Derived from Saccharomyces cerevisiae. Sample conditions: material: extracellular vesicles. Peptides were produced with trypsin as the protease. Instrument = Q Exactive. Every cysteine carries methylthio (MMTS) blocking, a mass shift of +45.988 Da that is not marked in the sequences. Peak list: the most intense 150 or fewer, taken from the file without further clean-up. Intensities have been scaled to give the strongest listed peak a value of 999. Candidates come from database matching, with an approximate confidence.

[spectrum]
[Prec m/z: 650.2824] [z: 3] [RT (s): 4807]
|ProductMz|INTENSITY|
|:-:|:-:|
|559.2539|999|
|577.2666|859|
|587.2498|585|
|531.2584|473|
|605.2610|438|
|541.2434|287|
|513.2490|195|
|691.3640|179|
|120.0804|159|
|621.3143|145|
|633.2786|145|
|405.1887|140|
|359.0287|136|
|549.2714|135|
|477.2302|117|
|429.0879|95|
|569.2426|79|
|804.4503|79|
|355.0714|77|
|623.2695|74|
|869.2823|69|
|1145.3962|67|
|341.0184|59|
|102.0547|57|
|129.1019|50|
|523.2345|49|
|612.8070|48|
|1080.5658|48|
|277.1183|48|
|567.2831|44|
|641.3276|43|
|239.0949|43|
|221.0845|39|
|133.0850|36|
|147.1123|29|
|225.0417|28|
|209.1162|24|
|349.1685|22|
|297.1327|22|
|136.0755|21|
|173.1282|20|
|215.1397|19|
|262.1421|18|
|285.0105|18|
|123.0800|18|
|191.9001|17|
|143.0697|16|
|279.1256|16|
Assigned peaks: immonium E (102.0547); immonium F (120.0804); y1-H2O (129.1019); y1 (147.1123); y2 (262.1421); y3 (349.1685); y5 (477.2302); y7 (691.3640); y8 (804.4503); b8 (869.2823); y10 (1080.5658); b10 (1145.3962)
Likeliest peptide: TGCGEM[+15.9949]DLFEILTAGSDK
How sure: probable, 90%
Elemental formula: C80H129N19O31S3; Calculated mass: 1947.8264 Da; Cleavages seen: 7 of 17; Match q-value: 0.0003; Precursor neutral mass: 1947.825 Da; Stretches of unproven order: T1-L8, F9-E10, L12-T13, A14-G15